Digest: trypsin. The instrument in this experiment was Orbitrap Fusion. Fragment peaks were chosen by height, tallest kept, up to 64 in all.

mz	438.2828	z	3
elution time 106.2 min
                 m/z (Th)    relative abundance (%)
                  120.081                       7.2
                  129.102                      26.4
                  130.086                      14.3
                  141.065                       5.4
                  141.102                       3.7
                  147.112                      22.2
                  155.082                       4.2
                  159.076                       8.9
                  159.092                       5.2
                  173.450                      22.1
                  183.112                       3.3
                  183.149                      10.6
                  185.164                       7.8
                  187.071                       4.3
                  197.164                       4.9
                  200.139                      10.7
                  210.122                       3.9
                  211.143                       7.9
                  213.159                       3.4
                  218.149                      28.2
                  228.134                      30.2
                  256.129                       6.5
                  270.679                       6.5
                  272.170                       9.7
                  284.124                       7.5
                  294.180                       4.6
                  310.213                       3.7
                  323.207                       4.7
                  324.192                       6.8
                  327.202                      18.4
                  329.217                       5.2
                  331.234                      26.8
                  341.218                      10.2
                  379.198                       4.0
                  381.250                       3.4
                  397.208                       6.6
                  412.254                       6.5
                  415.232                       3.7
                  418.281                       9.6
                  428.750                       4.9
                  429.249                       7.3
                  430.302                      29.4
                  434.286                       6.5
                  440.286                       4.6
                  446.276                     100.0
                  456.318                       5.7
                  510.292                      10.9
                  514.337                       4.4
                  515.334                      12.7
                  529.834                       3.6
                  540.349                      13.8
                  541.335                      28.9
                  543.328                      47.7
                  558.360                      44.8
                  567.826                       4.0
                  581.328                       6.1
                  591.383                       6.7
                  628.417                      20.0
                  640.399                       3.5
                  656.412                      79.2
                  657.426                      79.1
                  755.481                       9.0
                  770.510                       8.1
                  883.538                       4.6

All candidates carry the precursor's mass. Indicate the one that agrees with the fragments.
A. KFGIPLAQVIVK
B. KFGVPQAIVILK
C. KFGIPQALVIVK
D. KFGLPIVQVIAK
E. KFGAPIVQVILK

D

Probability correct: 0.99
Peak identities: Imm-F at 120.081, y1-H2O+ at 129.102, y1-NH3+ at 130.086, y1+ at 147.112, LP-CO internal at 183.149, IV-CO internal at 185.164, y2-H2O+ at 200.139, LP internal at 211.143, IV internal at 213.159, y2+ at 218.149, VQ internal at 228.134, b5++ at 272.170, PIV internal at 310.213, VQV internal at 327.202, y6++ at 329.217, y3+ at 331.234, IVQ internal at 341.218, GLPI internal at 381.250, QVIA internal at 412.254, FGLP internal at 415.232, a4+ at 418.281, b4-NH3+ at 429.249, y4+ at 430.302, y8++ at 434.286, IVQV internal at 440.286, b4+ at 446.276, a5+ at 515.334, y5-NH3+ at 541.335, b5+ at 543.328, y5+ at 558.360, a6+ at 628.417, y6-NH3+ at 640.399, b6+ at 656.412, y6+ at 657.426, b7+ at 755.481, y7+ at 770.510, b8+ at 883.538